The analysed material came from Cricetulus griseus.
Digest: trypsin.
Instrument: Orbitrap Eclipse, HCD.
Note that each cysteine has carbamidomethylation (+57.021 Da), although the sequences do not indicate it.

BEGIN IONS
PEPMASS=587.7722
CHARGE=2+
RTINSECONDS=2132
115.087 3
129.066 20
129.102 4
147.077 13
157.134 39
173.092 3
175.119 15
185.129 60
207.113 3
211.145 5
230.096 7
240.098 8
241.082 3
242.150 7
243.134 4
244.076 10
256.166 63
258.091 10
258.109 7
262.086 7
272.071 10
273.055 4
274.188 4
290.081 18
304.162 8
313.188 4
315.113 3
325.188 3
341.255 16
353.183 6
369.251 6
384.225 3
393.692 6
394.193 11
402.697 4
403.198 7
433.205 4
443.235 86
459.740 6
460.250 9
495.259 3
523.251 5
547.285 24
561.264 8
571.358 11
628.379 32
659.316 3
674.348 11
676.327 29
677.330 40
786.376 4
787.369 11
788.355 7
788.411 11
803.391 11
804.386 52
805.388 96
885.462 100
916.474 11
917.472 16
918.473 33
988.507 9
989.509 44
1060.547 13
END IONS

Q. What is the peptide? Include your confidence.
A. ECPCGPSLVR
Chance of being right: 0.99
Other contenders: none close

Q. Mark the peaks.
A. y1 = 175.119, y2 = 274.188, y5 = 571.358, y6 = 628.379, y7 = 788.411, y8 = 885.462, y8++ = 443.235, y9++ = 523.251, b2 = 290.081, b2-H2O = 272.071, a2 = 262.086, internal PCG = 315.113
Looks chimeric with: LAAIQESGVER [z=2] - b2 = 185.129, b3 = 256.166, y2 = 304.162, b4 = 369.251, y4 = 460.250, y5 = 547.285, y6 = 676.327, y7 = 804.386, y8 = 917.472, y9 = 988.507